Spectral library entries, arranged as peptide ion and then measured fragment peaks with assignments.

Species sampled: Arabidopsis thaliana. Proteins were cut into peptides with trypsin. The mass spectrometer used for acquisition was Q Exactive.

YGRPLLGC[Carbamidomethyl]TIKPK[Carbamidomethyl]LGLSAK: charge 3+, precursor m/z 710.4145
435.776	153	y8++
455.250	77	?
475.293	73	y5
499.815	122	y9++
588.372	80	y6
599.692	115	?
617.360	50	?
626.242	61	?
632.368	75	?
674.076	32	?
678.883	30	b12++
695.746	68	?
700.419	72	b6
704.413	173	prec-H2O+++
724.439	44	?
741.344	40	?
746.416	33	?
757.434	119	b7
765.403	75	?
771.442	77	b13++
773.490	37	y7
817.446	169	?
826.457	62	?
832.440	68	?
852.537	46	y8-H2O
856.487	92	b15++
870.543	999	y8
877.020	136	y16++
899.040	75	?
913.025	151	b16++
917.468	61	b8
957.047	80	?
974.484	67	?
988.548	200	?
990.507	116	?
991.547	203	?
998.645	288	y9
1000.503	105	b9-H2O
1018.517	377	b9
1103.608	478	a10
1117.596	173	?
1131.601	664	b10
1148.622	132	?
1167.622	156	?
1259.692	377	b11
Assignment confidence: 90%

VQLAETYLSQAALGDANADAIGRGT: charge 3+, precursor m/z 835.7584
341.208	75	?
390.218	142	?
412.253	46	b4
503.285	74	y5
541.298	49	b5
574.335	175	y6
603.307	53	?
624.337	55	b6-H2O
678.374	48	?
689.356	120	y7
760.390	197	y8
787.404	111	b7-H2O
805.409	87	b7
874.435	252	y9
918.491	72	b8
945.486	201	y10
959.474	85	?
1017.791	60	?
1056.989	69	?
1060.508	245	y11
1117.527	999	y12
1230.605	262	y13
1291.297	103	?
1302.654	127	?
Assignment confidence: 99%